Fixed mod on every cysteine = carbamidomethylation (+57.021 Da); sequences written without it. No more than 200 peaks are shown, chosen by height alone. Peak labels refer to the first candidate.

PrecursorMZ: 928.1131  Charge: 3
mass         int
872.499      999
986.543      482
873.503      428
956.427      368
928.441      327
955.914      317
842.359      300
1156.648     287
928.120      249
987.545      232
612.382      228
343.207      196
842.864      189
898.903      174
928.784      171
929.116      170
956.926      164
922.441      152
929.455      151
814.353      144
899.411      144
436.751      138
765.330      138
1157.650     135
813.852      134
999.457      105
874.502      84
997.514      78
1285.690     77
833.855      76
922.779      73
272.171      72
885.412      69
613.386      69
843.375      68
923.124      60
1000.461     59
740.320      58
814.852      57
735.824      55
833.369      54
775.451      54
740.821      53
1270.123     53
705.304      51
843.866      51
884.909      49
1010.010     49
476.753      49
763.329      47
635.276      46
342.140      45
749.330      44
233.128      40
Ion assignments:
272.171 → y2 +PR
343.207 → y3 +A
612.382 → y6 +GLV
775.451 → y7 +Y
872.499 → y8 +P
436.751 → y8++
986.543 → y9 +N
1156.648 → y11 +GL
1285.690 → y12 +E
765.330 → b9
749.330 → b17++
813.852 → b18++ +E
842.359 → b19++ +G
898.903 → b20++ +L
955.914 → b21++ +N
342.140 → b5-H2O
705.304 → b16-NH3++
740.320 → b17-H2O++
833.855 → b19-NH3++
922.441 → precursor-NH3+++
928.120 → precursor+++
613.386 → y6 isotope
740.821 → b17-H2O++ isotope
814.353 → b18++ isotope
814.852 → b18++ 2nd isotope
842.864 → b19++ isotope
873.503 → y8 isotope
874.502 → y8 2nd isotope
899.411 → b20++ isotope
922.779 → precursor-NH3+++ isotope
987.545 → y9 isotope
1157.650 → y11 isotope
Match: TGSGGPGNHPHGPDASAEGLNPYGLVAPR (confidence 0.90)
Monoisotopic mass: 2781.3219 Da | Mass error: -1.6 ppm | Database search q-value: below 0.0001 | Protein: Fermitin family homolog 3 (FERMT3, Q86UX7) | Residues: 482-510 | Neutral mass: 2781.317 Da | Residues the ladder does not order: T1-H9, P10-A17, G24-V26, P28-R29

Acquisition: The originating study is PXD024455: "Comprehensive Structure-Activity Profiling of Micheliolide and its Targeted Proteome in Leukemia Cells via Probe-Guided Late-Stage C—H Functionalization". Source species: Homo sapiens. Sample details: strain: M9-ENL1; material: cell lysate; extract: neutravidin pull-down with biotinylated micheliolide probe. The digesting enzyme was trypsin. The measurements used Q Exactive Plus as the mass spectrometer and HCD for fragmentation.